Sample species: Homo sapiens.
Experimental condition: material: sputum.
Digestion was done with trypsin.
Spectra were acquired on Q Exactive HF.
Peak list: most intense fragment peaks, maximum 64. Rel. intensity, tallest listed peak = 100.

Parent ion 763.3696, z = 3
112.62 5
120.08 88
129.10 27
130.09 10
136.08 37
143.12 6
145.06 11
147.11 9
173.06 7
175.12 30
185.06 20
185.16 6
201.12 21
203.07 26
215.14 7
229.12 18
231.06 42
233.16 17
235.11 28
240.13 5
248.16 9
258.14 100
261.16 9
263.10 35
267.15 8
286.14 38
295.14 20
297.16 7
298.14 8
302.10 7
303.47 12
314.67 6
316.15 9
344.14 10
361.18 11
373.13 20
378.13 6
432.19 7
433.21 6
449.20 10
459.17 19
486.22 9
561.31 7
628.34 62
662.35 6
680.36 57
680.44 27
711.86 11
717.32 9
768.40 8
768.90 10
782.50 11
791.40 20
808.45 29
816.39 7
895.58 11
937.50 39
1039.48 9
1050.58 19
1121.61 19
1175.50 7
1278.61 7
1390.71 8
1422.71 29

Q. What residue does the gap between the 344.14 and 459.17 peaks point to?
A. A residue mass of 115.03, that of aspartate (D), matches the observed gap of 115.03.

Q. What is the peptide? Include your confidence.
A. DDLDFFIGDEAIEKPTYATK
Certainty: firm

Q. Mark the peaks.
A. Imm-F at 120.08 | y1-H2O at 129.10 | y1-NH3 at 130.09 | Imm-Y at 136.08 | int(GD-CO) at 145.06 | y1 at 147.11 | int(GD) at 173.06 | int(DL-CO) at 201.12 | a2 at 203.07 | int(DL) at 229.12 | b2 at 231.06 | int(FI-CO) at 233.16 | int(YA) at 235.11 | int(EK-H2O) at 240.13 | y2 at 248.16 | int(EK) at 258.14 | int(FI) at 261.16 | int(DF) at 263.10 | int(FF-CO) at 267.15 | int(IGD) at 286.14 | int(FF) at 295.14 | int(GDE) at 302.10 | a3 at 316.15 | b3 at 344.14 | int(GDEA) at 373.13 | int(FIGD) at 433.21 | b4 at 459.17 | y10²⁺ at 561.31 | y6-H2O at 662.35 | y6 at 680.36 | y13²⁺ at 711.86 | y14²⁺ at 768.40 | y14²⁺ iso1 at 768.90 | y7 at 808.45 | y8 at 937.50 | y9 at 1050.58 | y10 at 1121.61 | y13 at 1422.71

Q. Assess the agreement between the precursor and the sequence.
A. Using the theoretical m/z of 763.3705, one obtains an error of -1.2 ppm.

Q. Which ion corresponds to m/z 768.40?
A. m/z 768.40, ion y14²⁺, the last 14 residues (IGDEAIEKPTYATK), charge 2+.

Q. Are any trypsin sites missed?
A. It has none.